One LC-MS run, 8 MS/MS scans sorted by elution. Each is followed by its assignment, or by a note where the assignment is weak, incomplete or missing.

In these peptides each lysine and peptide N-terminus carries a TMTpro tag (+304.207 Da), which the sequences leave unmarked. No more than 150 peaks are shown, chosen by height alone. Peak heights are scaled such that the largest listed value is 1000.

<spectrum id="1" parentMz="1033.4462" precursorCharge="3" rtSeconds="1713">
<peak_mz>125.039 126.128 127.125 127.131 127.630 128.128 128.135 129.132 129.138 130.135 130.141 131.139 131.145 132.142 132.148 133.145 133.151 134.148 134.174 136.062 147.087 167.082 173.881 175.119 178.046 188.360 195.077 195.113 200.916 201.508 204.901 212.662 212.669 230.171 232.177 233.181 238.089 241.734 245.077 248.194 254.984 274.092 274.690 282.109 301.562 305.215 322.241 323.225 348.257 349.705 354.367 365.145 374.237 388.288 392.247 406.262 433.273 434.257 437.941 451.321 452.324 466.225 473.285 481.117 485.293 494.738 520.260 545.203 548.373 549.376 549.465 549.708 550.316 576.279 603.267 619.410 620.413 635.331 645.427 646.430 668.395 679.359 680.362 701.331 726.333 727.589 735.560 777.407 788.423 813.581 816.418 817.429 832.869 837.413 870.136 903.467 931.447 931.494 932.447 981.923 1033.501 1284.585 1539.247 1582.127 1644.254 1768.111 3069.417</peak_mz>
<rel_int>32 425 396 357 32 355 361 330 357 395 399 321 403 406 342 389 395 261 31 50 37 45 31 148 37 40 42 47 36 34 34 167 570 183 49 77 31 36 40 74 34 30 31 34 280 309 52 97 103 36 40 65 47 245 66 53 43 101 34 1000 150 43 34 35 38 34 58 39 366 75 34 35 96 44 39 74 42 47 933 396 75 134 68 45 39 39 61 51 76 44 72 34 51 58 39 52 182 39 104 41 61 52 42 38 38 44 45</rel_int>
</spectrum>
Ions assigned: 451.321 = y1 +K; 548.373 = y2 +P; 274.690 = y2++; 645.427 = y3 +P; 603.267 = y7++; 406.262 = b1 +T; 550.316 = b3 +GS; 679.359 = b4 +E; 816.418 = b5 +H; 931.447 = b6 +N[Deamidated]; 466.225 = b6++; 494.738 = b7++ +G; 788.423 = a5; 545.203 = int. PM[Oxidation]DGQ; 305.215 = cleaved tag; 126.128 = reporter ion; 127.125 = reporter ion; 127.131 = reporter ion; 128.128 = reporter ion; 128.135 = reporter ion; 129.132 = reporter ion; 129.138 = reporter ion; 130.135 = reporter ion; 130.141 = reporter ion; 131.139 = reporter ion; 131.145 = reporter ion; 132.142 = reporter ion; 132.148 = reporter ion; 133.145 = reporter ion; 133.151 = reporter ion; 134.148 = reporter ion; 452.324 = y1 isotope; 549.376 = y2 isotope; 646.430 = y3 isotope; 680.362 = b4 isotope; 817.429 = b5 isotope; 932.447 = b6 isotope
Putative IDs:
1) TGSEHN[Deamidated]GPM[Oxidation]DGQSGSET[Phospho]S[Phospho]PDPPK via the M+1 peak: 0.85

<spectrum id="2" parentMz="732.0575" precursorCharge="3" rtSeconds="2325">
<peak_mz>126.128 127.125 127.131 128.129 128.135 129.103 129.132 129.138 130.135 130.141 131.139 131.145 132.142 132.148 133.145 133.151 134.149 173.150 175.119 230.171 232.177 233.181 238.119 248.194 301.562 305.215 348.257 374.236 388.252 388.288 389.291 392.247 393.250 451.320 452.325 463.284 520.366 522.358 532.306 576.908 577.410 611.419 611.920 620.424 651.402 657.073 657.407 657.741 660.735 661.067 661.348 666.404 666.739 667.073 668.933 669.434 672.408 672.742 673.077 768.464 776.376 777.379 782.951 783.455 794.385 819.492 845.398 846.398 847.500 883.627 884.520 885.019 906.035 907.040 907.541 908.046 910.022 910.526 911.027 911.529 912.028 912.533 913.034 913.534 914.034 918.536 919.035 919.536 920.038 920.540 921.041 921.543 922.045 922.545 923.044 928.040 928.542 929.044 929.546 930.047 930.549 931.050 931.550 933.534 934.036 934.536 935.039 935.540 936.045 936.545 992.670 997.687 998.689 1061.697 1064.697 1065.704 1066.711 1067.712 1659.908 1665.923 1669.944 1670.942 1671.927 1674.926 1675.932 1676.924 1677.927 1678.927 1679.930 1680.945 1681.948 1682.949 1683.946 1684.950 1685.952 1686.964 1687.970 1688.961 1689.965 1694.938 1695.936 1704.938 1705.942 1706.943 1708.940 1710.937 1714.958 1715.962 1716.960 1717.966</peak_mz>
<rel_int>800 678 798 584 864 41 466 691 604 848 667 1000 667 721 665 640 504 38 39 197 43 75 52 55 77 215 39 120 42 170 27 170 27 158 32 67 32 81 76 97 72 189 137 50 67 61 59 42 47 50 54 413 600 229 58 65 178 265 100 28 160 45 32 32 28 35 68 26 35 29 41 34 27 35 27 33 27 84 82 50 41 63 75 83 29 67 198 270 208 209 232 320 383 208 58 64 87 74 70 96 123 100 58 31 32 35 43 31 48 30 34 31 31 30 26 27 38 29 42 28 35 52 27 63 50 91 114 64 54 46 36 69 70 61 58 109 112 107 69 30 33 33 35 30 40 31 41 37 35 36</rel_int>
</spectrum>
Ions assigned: 451.320 = y1 +K; 883.627 = y2 +K; 520.366 = y3++ +R; 576.908 = y4++ +I; 392.247 = b1 +S; 463.284 = b2 +A; 611.419 = y5-H3PO4++; 651.402 = y5-H2O++; 668.933 = y6-H3PO4++; 532.306 = b3-H3PO4; 661.348 = b4-H3PO4; 776.376 = b5-H3PO4; 305.215 = cleaved tag; 126.128 = reporter ion; 127.125 = reporter ion; 127.131 = reporter ion; 128.129 = reporter ion; 128.135 = reporter ion; 129.132 = reporter ion; 129.138 = reporter ion; 130.135 = reporter ion; 130.141 = reporter ion; 131.139 = reporter ion; 131.145 = reporter ion; 132.142 = reporter ion; 132.148 = reporter ion; 133.145 = reporter ion; 133.151 = reporter ion; 134.149 = reporter ion; 393.250 = b1 isotope; 452.325 = y1 isotope; 577.410 = y4++ isotope; 611.920 = y5-H3PO4++ isotope; 669.434 = y6-H3PO4++ isotope; 777.379 = b5-H3PO4 isotope
Putative IDs:
1) SAS[Phospho]EDS[Phospho]IRKK via the M+1 peak: 0.99

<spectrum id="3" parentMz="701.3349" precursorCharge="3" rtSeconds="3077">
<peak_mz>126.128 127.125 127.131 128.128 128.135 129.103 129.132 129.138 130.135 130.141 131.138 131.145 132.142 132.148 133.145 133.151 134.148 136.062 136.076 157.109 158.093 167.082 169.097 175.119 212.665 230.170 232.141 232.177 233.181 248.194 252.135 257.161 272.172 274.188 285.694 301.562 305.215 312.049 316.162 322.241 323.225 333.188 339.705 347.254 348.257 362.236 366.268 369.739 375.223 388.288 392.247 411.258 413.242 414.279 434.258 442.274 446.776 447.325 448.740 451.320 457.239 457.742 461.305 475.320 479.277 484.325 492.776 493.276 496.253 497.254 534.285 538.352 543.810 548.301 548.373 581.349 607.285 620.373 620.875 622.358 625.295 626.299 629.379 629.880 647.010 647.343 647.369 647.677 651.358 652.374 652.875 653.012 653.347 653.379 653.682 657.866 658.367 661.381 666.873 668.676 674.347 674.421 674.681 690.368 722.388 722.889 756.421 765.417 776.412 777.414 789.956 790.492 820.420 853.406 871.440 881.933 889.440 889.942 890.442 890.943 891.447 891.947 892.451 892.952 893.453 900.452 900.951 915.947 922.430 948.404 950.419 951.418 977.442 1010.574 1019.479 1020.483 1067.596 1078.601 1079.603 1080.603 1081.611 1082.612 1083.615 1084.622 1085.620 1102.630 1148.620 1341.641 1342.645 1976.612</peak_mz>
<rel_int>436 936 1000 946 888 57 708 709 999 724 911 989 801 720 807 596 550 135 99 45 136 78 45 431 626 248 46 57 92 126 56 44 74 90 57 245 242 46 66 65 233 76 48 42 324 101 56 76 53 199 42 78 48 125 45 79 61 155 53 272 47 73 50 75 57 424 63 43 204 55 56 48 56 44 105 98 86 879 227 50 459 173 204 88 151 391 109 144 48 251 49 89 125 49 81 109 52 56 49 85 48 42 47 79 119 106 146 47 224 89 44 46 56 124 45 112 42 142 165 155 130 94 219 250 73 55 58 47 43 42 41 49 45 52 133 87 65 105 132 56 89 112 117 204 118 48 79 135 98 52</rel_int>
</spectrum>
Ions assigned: 175.119 = y1 +R; 232.141 = y2 +G; 333.188 = y3 +T; 496.253 = y4 +Y; 625.295 = y5 +E; 853.406 = y7 +ID; 442.274 = b1 +H; 492.776 = b6++; 157.109 = y1-H2O; 158.093 = y1-NH3; 316.162 = y3-NH3; 607.285 = y5-H2O; 922.430 = y8-H3PO4; 1019.479 = y9-H3PO4; 581.349 = b2-NH3; 339.705 = b3-NH3++; 375.223 = b4-NH3++; 448.740 = b5-NH3++; 414.279 = a1; 136.076 = immonium Y; 305.215 = cleaved tag; 126.128 = reporter ion; 127.125 = reporter ion; 127.131 = reporter ion; 128.128 = reporter ion; 128.135 = reporter ion; 129.132 = reporter ion; 129.138 = reporter ion; 130.135 = reporter ion; 130.141 = reporter ion; 131.138 = reporter ion; 131.145 = reporter ion; 132.142 = reporter ion; 132.148 = reporter ion; 133.145 = reporter ion; 133.151 = reporter ion; 134.148 = reporter ion; 493.276 = b6++ isotope; 497.254 = y4 isotope; 626.299 = y5 isotope; 1020.483 = y9-H3PO4 isotope
Putative IDs:
1) HRPAM[Oxidation]APS[Phospho]IDEYTGR via the M+1 peak: 0.99

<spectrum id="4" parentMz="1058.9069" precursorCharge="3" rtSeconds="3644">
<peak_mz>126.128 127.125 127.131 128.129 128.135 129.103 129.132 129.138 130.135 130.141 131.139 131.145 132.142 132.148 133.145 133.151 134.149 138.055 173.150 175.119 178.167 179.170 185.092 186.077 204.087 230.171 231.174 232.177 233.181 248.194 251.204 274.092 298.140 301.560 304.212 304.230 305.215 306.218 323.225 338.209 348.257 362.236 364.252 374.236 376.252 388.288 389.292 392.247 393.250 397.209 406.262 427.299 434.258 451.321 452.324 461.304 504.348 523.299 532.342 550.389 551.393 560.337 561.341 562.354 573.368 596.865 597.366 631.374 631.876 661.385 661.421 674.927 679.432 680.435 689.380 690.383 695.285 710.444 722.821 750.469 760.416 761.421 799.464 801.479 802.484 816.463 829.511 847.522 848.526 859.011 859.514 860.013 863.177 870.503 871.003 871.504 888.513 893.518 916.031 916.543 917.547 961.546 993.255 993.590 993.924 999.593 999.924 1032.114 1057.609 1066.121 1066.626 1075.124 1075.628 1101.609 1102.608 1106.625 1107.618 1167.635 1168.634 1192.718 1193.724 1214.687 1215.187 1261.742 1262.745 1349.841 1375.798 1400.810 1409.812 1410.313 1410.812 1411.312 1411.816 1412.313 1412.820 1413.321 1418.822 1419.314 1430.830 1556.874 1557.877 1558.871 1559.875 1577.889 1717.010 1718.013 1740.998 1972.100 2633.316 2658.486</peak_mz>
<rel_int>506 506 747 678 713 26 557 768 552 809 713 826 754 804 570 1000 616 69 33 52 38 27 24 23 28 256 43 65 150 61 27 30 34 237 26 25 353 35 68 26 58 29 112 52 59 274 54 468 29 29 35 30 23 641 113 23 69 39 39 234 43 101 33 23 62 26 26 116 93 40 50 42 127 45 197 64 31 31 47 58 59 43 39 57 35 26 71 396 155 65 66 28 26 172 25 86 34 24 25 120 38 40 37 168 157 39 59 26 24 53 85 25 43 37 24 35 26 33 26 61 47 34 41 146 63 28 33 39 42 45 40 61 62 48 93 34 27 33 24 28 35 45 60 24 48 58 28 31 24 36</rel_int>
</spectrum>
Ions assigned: 451.321 = y1 +K; 550.389 = y2 +V; 679.432 = y3 +E; 750.469 = y4 +A; 847.522 = y5 +P; 392.247 = b1 +S; 560.337 = b3 +PA; 689.380 = b4 +E; 760.416 = b5 +A; 1192.718 = b6 +K; 596.865 = b6++; 661.421 = y3-H2O; 829.511 = y5-H2O; 916.543 = y6-H3PO4; 674.927 = y7-H3PO4++; 710.444 = y8-H3PO4++; 1717.010 = y11-H3PO4; 859.011 = y11-H3PO4++; 1261.742 = b7-H3PO4; 631.374 = b7-H3PO4++; 1558.871 = b10-H3PO4; 364.252 = a1; 461.304 = a2; 532.342 = a3; 661.385 = a4; 298.140 = int. PAE; 397.209 = int. PAEV; 504.348 = int. AK; 801.479 = int. PAEAK; 305.215 = cleaved tag; 126.128 = reporter ion; 127.125 = reporter ion; 127.131 = reporter ion; 128.129 = reporter ion; 128.135 = reporter ion; 129.132 = reporter ion; 129.138 = reporter ion; 130.135 = reporter ion; 130.141 = reporter ion; 131.139 = reporter ion; 131.145 = reporter ion; 132.142 = reporter ion; 132.148 = reporter ion; 133.145 = reporter ion; 133.151 = reporter ion; 134.149 = reporter ion; 306.218 = cleaved tag isotope; 393.250 = b1 isotope; 452.324 = y1 isotope; 551.393 = y2 isotope; 561.341 = b3 isotope; 597.366 = b6++ isotope; 631.876 = b7-H3PO4++ isotope; 680.435 = y3 isotope; 690.383 = b4 isotope; 761.421 = b5 isotope; 802.484 = int. PAEAK isotope; 848.526 = y5 isotope; 859.514 = y11-H3PO4++ isotope; 860.013 = y11-H3PO4++ 2nd isotope; 917.547 = y6-H3PO4 isotope; 1193.724 = b6 isotope; 1262.745 = b7-H3PO4 isotope; 1559.875 = b10-H3PO4 isotope; 1718.013 = y11-H3PO4 isotope
Putative IDs:
1) SPAEAKS[Phospho]PAEAKS[Phospho]PAEVK via the M+1 peak: 0.99

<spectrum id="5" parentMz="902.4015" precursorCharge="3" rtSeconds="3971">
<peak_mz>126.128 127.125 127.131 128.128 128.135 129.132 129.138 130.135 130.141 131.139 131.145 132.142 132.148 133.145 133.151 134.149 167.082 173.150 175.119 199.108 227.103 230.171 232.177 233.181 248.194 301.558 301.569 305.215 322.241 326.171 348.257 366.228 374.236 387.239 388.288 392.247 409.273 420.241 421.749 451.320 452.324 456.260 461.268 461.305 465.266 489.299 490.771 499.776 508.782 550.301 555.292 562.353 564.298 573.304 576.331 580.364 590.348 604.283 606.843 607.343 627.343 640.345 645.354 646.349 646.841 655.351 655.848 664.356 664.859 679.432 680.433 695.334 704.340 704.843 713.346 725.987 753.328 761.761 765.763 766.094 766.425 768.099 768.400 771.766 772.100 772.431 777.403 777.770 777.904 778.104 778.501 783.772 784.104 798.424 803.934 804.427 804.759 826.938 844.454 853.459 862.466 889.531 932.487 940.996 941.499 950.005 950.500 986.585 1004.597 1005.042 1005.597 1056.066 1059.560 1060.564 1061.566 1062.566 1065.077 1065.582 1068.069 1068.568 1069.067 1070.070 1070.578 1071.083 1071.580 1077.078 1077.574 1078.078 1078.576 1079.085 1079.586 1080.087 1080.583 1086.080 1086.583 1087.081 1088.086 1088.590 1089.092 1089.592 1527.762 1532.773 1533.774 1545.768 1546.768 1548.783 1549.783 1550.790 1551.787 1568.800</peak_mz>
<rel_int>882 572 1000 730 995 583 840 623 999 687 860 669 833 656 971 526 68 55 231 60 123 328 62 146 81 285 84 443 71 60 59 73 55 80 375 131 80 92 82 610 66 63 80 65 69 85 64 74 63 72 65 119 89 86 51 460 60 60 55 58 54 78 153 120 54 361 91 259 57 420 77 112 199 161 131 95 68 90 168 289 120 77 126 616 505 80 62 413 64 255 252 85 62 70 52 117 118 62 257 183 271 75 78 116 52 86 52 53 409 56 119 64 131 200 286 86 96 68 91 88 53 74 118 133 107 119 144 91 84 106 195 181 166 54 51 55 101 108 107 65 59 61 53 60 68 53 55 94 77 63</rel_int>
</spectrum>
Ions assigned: 451.320 = y1 +K; 580.364 = y2 +E; 679.432 = y3 +V; 778.501 = y4 +V; 1004.597 = y6 +PE; 392.247 = b1 +S; 562.353 = y2-H2O; 889.531 = y5-H2O; 986.585 = y6-H2O; 461.268 = b2-H3PO4; 387.239 = b4-H3PO4++; 305.215 = cleaved tag; 126.128 = reporter ion; 127.125 = reporter ion; 127.131 = reporter ion; 128.128 = reporter ion; 128.135 = reporter ion; 129.132 = reporter ion; 129.138 = reporter ion; 130.135 = reporter ion; 130.141 = reporter ion; 131.139 = reporter ion; 131.145 = reporter ion; 132.142 = reporter ion; 132.148 = reporter ion; 133.145 = reporter ion; 133.151 = reporter ion; 134.149 = reporter ion; 452.324 = y1 isotope; 680.433 = y3 isotope; 1005.597 = y6 isotope
Putative IDs:
1) SS[Phospho]RRSS[Phospho]S[Phospho]ELS[Phospho]PEVVEK: 0.40
2) SS[Phospho]RRS[Phospho]SS[Phospho]ELS[Phospho]PEVVEK: 0.20
3) SS[Phospho]RRS[Phospho]S[Phospho]SELS[Phospho]PEVVEK: 0.15
4) S[Phospho]SRRSS[Phospho]S[Phospho]ELS[Phospho]PEVVEK: 0.05

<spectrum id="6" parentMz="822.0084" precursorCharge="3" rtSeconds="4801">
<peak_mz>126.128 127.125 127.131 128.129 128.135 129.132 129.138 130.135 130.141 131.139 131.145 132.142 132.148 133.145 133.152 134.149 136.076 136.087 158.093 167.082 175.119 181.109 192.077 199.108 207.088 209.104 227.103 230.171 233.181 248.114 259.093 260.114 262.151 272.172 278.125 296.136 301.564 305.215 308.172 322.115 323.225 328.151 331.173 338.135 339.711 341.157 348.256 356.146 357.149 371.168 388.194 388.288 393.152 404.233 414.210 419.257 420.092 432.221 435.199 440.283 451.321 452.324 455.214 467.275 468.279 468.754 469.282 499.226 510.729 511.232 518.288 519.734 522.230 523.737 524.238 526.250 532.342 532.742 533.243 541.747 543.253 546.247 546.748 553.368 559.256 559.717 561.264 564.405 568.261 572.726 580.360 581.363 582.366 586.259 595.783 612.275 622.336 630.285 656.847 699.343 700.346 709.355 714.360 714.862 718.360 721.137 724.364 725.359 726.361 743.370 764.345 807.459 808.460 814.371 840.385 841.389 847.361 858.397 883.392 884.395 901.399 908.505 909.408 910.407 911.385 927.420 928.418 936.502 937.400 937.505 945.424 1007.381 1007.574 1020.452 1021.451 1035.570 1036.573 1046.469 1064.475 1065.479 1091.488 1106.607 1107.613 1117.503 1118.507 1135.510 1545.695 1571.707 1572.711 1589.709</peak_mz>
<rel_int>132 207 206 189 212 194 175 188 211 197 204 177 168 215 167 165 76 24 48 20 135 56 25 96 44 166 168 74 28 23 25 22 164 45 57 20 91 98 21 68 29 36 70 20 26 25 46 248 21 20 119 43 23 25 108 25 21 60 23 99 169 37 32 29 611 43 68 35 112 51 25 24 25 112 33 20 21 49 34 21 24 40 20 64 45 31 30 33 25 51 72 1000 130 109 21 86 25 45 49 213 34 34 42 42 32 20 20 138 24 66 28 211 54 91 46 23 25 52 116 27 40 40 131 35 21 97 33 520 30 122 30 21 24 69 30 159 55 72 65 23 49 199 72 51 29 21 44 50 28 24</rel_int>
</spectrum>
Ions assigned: 175.119 = y1 +R; 262.151 = y2 +S; 468.279 = b1 +Y; 581.363 = b2 +L; 807.459 = b4 +PE; 936.502 = b5 +E; 1035.570 = b6 +V; 1106.607 = b7 +A; 622.336 = b8++ +H; 158.093 = y1-NH3; 331.173 = y3-H3PO4; 432.221 = y4-H3PO4; 561.264 = y5-H3PO4; 656.847 = b9-H3PO4++; 714.360 = b10-H3PO4++; 440.283 = a1; 553.368 = a2; 908.505 = a5; 1007.574 = a6; 181.109 = int. AH-CO; 199.108 = int. PE-CO; 209.104 = int. AH; 227.103 = int. PE; 259.093 = int. EE; 308.172 = int. VAH; 338.135 = int. PEE-H2O; 356.146 = int. PEE; 420.092 = int. HS[Phospho]D; 455.214 = int. PEEV; 526.250 = int. PEEVA; 136.076 = immonium Y; 305.215 = cleaved tag; 126.128 = reporter ion; 127.125 = reporter ion; 127.131 = reporter ion; 128.129 = reporter ion; 128.135 = reporter ion; 129.132 = reporter ion; 129.138 = reporter ion; 130.135 = reporter ion; 130.141 = reporter ion; 131.139 = reporter ion; 131.145 = reporter ion; 132.142 = reporter ion; 132.148 = reporter ion; 133.145 = reporter ion; 133.152 = reporter ion; 134.149 = reporter ion; 357.149 = int. PEE isotope; 469.282 = b1 isotope; 582.366 = b2 isotope; 714.862 = b10-H3PO4++ isotope; 808.460 = b4 isotope; 937.505 = b5 isotope; 1036.573 = b6 isotope; 1107.613 = b7 isotope
Putative IDs:
1) YLPEEVAHS[Phospho]DIS[Phospho]ETS[Phospho]SR: 0.85
2) YLPEEVAHS[Phospho]DIS[Phospho]ETSS[Phospho]R: 0.05
Precursor mass error: +2.6 ppm

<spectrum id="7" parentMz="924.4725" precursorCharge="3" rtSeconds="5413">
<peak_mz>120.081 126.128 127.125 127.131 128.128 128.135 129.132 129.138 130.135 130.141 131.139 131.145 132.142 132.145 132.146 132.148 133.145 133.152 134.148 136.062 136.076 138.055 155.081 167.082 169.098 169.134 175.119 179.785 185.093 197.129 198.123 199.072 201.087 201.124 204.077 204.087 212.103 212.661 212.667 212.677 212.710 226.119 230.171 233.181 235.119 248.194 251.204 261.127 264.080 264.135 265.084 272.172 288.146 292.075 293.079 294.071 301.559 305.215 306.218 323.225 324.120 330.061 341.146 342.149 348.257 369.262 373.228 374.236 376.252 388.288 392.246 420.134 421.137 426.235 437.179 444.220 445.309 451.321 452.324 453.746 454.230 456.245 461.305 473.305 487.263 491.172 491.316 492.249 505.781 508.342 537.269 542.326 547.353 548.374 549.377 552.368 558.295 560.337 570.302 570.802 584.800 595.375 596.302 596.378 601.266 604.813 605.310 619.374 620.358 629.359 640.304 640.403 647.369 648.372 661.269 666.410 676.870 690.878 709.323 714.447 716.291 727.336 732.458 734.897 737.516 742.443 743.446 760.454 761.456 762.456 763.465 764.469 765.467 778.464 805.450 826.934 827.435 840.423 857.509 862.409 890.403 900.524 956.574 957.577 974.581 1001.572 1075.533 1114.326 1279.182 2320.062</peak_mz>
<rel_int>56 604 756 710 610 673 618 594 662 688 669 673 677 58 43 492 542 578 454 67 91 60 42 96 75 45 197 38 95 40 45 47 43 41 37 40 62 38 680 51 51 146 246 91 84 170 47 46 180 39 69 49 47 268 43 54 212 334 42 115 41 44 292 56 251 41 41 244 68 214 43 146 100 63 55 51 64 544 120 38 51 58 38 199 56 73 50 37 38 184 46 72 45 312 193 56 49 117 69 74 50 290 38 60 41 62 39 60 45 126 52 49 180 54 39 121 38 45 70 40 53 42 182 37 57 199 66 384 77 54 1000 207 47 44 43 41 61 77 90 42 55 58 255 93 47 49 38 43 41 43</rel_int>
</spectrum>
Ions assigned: 451.321 = y1 +K; 508.342 = y2 +G; 595.375 = y3 +S; 666.410 = y4 +A; 763.465 = y5 +P; 900.524 = y6 +H; 1001.572 = y7 +T; 392.246 = b1 +S; 491.316 = b2 +V; 373.228 = y5-H2O++; 473.305 = b2-H2O; 560.337 = b3-H3PO4; 640.304 = b3-H2O; 647.369 = b4-H3PO4; 727.336 = b4-H2O; 760.454 = b5-H3PO4; 840.423 = b5-H2O; 857.509 = b6-H3PO4; 956.574 = b7-H3PO4; 341.146 = int. PQD; 454.230 = int. PQDI; 537.269 = int. PVPQD; 601.266 = int. PQDIM[Oxidation]; 716.291 = int. PQDIM[Oxidation]D; 305.215 = cleaved tag; 126.128 = reporter ion; 127.125 = reporter ion; 127.131 = reporter ion; 128.128 = reporter ion; 128.135 = reporter ion; 129.132 = reporter ion; 129.138 = reporter ion; 130.135 = reporter ion; 130.141 = reporter ion; 131.139 = reporter ion; 131.145 = reporter ion; 132.142 = reporter ion; 132.145 = reporter ion; 132.146 = reporter ion; 132.148 = reporter ion; 133.145 = reporter ion; 133.152 = reporter ion; 134.148 = reporter ion; 306.218 = cleaved tag isotope; 342.149 = int. PQD isotope; 452.324 = y1 isotope; 596.378 = y3 isotope; 648.372 = b4-H3PO4 isotope; 761.456 = b5-H3PO4 isotope; 762.456 = b5-H3PO4 2nd isotope; 764.469 = y5 isotope; 765.467 = y5 2nd isotope; 957.577 = b7-H3PO4 isotope
Putative IDs:
1) SVS[Phospho]SIPVPQDIM[Oxidation]DTHPASGK via the M+1 peak: 0.55
2) S[Phospho]VSSIPVPQDIM[Oxidation]DTHPASGK via the M+1 peak: 0.35
3) SVSS[Phospho]IPVPQDIM[Oxidation]DTHPASGK via the M+1 peak: 0.10

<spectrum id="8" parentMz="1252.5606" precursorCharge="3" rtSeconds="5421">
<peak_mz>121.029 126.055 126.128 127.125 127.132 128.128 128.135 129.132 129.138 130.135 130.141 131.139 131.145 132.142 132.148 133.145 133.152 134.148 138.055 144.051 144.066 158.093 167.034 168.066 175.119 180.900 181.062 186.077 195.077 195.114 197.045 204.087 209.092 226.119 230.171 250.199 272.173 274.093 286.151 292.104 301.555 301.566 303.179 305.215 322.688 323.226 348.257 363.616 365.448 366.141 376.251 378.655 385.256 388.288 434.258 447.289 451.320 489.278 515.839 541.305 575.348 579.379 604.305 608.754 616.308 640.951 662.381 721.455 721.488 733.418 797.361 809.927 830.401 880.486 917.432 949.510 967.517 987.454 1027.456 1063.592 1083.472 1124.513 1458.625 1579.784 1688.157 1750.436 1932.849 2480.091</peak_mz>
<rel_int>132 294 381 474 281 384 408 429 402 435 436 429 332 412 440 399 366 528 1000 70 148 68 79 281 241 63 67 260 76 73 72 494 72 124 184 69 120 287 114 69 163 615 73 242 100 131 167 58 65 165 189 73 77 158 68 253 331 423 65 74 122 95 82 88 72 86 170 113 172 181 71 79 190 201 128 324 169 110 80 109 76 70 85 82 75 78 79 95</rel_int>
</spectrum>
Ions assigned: 175.119 = y1 +R; 303.179 = y3 +GA; 489.278 = y5 +SV; 604.305 = y6 +D; 830.401 = y8 +PE; 917.432 = y9 +S; 376.251 = b1 +A; 447.289 = b2 +A; 575.348 = b3 +Q; 662.381 = b4 +S; 733.418 = b5 +A; 880.486 = b6 +F; 967.517 = b7 +S; 158.093 = y1-NH3; 286.151 = y3-NH3; 949.510 = b7-H2O; 348.257 = a1; 305.215 = cleaved tag; 126.128 = reporter ion; 127.125 = reporter ion; 127.132 = reporter ion; 128.128 = reporter ion; 128.135 = reporter ion; 129.132 = reporter ion; 129.138 = reporter ion; 130.135 = reporter ion; 130.141 = reporter ion; 131.139 = reporter ion; 131.145 = reporter ion; 132.142 = reporter ion; 132.148 = reporter ion; 133.145 = reporter ion; 133.152 = reporter ion; 134.148 = reporter ion
Putative IDs:
1) AAQSAFSIPS[Phospho]AGGGGGPYGS[Phospho]QDSVHSSPEDSVGAR via the M+1 peak: 0.15
2) AAQSAFSIPS[Phospho]AGGGGGPYGSQDS[Phospho]VHSSPEDSVGAR via the M+1 peak: 0.15
3) AAQSAFSIPS[Phospho]AGGGGGPYGSQDSVHS[Phospho]SPEDSVGAR via the M+1 peak: 0.10
4) AAQSAFSIPSAGGGGGPYGSQDS[Phospho]VHS[Phospho]SPEDSVGAR via the M+1 peak: 0.10

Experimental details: Sample origin: Mus musculus. Brain proteome and phosphoproteome of APP knock-in (NL-G-F) mice were profiled with TMT labelling and compared with wild type controls to understand molecular changes in amyloid pathology. Conditions of this sample: material: brain. The digestion used trypsin. The instrument was Q Exactive HF, and the fragmentation method was HCD.